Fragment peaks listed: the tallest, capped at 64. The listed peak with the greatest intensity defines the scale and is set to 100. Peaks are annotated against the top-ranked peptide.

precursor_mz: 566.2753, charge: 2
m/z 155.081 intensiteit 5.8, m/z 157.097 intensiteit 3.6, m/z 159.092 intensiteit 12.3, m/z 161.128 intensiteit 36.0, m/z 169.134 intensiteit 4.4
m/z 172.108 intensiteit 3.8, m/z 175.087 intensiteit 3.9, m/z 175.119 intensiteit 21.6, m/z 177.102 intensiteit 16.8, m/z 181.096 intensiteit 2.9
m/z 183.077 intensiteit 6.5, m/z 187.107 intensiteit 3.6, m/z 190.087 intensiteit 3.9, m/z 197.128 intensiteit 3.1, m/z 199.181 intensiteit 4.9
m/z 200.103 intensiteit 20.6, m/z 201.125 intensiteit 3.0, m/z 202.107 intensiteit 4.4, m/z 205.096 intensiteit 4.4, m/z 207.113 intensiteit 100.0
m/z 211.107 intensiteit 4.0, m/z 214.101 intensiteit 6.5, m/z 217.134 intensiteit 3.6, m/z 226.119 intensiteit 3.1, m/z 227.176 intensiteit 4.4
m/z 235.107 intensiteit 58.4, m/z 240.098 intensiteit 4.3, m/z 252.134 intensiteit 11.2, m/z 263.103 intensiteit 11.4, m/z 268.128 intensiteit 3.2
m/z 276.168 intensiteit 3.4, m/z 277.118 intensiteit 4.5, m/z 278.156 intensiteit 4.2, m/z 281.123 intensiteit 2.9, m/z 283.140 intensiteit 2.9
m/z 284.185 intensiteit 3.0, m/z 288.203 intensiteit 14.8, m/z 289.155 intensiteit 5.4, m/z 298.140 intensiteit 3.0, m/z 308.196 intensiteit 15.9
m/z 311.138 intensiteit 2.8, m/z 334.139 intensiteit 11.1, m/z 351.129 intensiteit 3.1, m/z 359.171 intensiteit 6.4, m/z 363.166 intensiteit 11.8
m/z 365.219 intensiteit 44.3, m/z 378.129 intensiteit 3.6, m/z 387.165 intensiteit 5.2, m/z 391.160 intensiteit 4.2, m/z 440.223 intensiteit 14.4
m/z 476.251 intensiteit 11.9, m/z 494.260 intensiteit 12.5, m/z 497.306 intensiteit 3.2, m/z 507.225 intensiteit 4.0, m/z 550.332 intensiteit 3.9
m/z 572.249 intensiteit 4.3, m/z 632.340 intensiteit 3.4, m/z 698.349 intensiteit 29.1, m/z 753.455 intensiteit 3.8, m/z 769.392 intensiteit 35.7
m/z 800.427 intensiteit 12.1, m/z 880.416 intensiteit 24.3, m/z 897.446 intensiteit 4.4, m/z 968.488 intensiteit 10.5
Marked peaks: nothing assigned
Candidate sequences: none found
Precursor neutral mass: 1130.536 Da

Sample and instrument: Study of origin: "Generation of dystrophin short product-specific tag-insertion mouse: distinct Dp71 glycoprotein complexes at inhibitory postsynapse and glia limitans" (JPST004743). Sample source (organism): Mus musculus. Peptides were generated by digestion with trypsin. Mass spectrometer: Q Exactive. Fragmentation method: HCD.